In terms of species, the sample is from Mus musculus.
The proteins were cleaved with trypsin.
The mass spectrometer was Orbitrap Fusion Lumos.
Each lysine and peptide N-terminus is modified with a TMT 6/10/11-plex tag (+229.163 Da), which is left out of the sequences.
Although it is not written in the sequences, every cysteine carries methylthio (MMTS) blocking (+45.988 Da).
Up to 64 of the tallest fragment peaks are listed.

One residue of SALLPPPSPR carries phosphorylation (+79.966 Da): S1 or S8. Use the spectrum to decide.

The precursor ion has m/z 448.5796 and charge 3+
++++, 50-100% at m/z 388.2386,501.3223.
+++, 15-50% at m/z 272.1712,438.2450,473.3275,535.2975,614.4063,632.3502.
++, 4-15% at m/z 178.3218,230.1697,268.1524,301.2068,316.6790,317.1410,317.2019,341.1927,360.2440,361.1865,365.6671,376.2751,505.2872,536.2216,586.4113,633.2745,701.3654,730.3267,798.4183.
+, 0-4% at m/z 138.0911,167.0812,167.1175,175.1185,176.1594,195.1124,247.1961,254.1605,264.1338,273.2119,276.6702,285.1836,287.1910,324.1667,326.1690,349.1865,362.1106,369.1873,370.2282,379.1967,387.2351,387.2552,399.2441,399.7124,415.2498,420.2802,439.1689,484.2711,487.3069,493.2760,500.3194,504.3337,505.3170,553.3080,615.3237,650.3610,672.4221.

The ion evidence from b2 at 388.2386, b3 at 501.3223 and b4 at 614.4063 matches a modified S8 and not a modification on S1. SALLPPPS[Phospho]PR, modified at S8.

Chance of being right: 0.99
Assigned peaks: internal PP-CO at 167.1175, y1 at 175.1185, internal PP at 195.1124, cleaved tag at 230.1697, y2-H2O at 254.1605, y5-H3PO4²⁺ at 268.1524, y2 at 272.1712, y6-H3PO4²⁺ at 316.6790, y5²⁺ at 317.1410, b1 at 317.2019, y3-H3PO4 at 341.1927, a2 at 360.2440, internal PPS[Phospho] at 362.1106, y6²⁺ at 365.6671, b2-H2O at 370.2282, b2 at 388.2386, y4-H3PO4 at 438.2450, y3 at 439.1689, a3 at 473.3275, b3 at 501.3223, y5-H3PO4 at 535.2975, y4 at 536.2216, a4 at 586.4113, b4 at 614.4063, y6-H3PO4 at 632.3502, y5 at 633.2745, y6 at 730.3267